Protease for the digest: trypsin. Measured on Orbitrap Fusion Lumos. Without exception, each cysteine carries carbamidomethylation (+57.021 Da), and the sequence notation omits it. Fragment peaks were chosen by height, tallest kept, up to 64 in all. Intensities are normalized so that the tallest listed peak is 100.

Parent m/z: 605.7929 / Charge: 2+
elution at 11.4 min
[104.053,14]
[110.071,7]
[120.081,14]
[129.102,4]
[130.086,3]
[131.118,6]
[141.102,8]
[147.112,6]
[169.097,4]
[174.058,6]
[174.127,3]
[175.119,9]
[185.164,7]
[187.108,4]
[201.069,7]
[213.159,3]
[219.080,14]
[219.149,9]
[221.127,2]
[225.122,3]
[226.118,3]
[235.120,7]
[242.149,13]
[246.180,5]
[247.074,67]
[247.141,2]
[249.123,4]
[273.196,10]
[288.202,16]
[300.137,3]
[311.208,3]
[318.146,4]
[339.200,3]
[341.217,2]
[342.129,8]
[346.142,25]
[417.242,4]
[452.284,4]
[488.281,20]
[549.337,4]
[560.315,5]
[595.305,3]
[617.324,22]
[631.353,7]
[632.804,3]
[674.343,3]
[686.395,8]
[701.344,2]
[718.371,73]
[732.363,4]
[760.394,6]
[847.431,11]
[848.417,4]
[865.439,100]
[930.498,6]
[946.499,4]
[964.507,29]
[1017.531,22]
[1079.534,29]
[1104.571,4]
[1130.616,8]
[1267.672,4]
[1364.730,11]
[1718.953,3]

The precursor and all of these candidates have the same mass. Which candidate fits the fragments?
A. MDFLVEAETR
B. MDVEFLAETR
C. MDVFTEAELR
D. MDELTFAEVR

C

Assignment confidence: 0.99
Ion assignments:
imm. M: 104.053
imm. F: 120.081
y1: 175.119
a2: 219.080
internal VF-CO: 219.149
internal FT-CO: 221.127
b2: 247.074
internal VF: 247.141
internal FT: 249.123
y2: 288.202
a3: 318.146
b3: 346.142
y3: 417.242
y4: 488.281
y5: 617.324
y6-NH3: 701.344
y6: 718.371
y7-H2O: 847.431
y7-NH3: 848.417
y7: 865.439
y8-H2O: 946.499
y8: 964.507
y9: 1079.534